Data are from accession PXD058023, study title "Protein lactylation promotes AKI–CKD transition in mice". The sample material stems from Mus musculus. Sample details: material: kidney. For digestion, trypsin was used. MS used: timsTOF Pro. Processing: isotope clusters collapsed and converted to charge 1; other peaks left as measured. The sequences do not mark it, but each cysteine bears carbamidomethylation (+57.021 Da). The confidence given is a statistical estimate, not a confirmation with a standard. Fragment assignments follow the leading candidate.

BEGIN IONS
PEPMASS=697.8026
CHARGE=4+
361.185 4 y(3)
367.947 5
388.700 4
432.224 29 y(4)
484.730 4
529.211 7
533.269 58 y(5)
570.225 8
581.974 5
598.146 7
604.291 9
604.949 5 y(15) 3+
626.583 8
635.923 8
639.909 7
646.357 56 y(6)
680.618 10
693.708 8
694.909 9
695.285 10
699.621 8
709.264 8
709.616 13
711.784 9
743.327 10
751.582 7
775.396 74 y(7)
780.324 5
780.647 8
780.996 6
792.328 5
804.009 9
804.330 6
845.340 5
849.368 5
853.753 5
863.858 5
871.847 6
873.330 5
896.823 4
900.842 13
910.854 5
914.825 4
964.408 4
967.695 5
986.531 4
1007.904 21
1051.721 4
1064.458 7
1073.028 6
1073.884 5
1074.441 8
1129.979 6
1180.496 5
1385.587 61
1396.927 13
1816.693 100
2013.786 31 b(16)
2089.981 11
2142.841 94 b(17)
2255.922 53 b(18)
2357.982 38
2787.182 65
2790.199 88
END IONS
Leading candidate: NDPYHPDHFNCANCGK[+86.0368]ELTADAR
ID confidence: speculative, 35%